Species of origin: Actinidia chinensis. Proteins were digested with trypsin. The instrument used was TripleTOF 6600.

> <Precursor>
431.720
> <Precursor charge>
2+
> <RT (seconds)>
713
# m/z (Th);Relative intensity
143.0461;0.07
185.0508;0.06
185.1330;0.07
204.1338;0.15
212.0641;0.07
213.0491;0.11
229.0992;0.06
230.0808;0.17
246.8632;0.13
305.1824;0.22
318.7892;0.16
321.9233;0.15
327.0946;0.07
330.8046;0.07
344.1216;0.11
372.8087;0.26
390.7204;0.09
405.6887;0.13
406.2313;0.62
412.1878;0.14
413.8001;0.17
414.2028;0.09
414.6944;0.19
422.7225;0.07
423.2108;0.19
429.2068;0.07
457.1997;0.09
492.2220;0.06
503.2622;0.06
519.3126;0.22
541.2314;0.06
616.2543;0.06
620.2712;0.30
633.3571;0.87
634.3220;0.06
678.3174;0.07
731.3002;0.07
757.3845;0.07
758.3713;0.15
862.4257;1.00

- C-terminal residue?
  Lysine [K].

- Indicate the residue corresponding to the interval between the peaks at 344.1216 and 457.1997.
  Between the peaks lies a gap of 113.0781, matching leucine or isoleucine (L/I), for which the residue mass is 113.0841.

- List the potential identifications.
  DNNITTGK
Probability: 90%

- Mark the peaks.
  precursor+ at 862.4257, y6+ at 633.3571, y4+ at 406.2313, y3+ at 305.1824, y5+ at 519.3126, precursor-NH3++ at 423.2108, b2+ at 230.0808, y2+ at 204.1338, b2-NH3+ at 213.0491, b3+ at 344.1216, b4+ at 457.1997, b2-H2O+ at 212.0641, b3-NH3+ at 327.0946, a4+ at 429.2068, b5-NH3+ at 541.2314

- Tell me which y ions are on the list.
  y2, y3, y4, y5 and y6.

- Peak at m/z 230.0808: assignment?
  The ion observed at m/z 230.0808 is b2+. It represents the first 2 residues (DN), charge 1+.